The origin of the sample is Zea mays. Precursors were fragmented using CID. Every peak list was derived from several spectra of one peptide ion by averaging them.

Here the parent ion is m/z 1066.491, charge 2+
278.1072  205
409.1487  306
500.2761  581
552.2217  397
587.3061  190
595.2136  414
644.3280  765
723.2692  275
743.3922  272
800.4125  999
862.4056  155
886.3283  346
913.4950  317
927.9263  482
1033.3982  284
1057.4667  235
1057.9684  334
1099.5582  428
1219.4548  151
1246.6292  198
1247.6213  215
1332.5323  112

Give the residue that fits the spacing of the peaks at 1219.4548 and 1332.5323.
Spacing 113.0775 -> leucine or isoleucine (L/I), residue mass 113.0841.

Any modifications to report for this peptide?
Yes, modified as follows: deamidation on N4.

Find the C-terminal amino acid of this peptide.
It is lysine (K).

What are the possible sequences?
* NYMN(deam)AQYFGEIGVGSPQQK [90%]
* NYMNAQ(deam)YFGEIGVGSPQQK [5%]
The peaks do not settle the modification site.

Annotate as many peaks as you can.
b2 = 278.1072, b3 = 409.1487, y4 = 500.2761, y5 = 587.3061, b5 = 595.2136, y6 = 644.3280, b6 = 723.2692, y7 = 743.3922, y8 = 800.4125, y16++ = 862.4056, b7 = 886.3283, y9 = 913.4950, y17++ = 927.9263, b8 = 1033.3982, parent-H2O++ = 1057.4667, parent-NH3++ = 1057.9684, y11 = 1099.5582, b10 = 1219.4548, y12 = 1246.6292, y12 iso1 = 1247.6213, b11 = 1332.5323

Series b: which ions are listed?
b2, b3, b5, b6, b7, b8, b10 and b11.

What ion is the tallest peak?
m/z 800.4125 represents y8, namely the last 8 residues (GVGSPQQK), charge 1+.

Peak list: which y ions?
y4, y5, y6, y7, y8, y9, y11, y12, y16 and y17.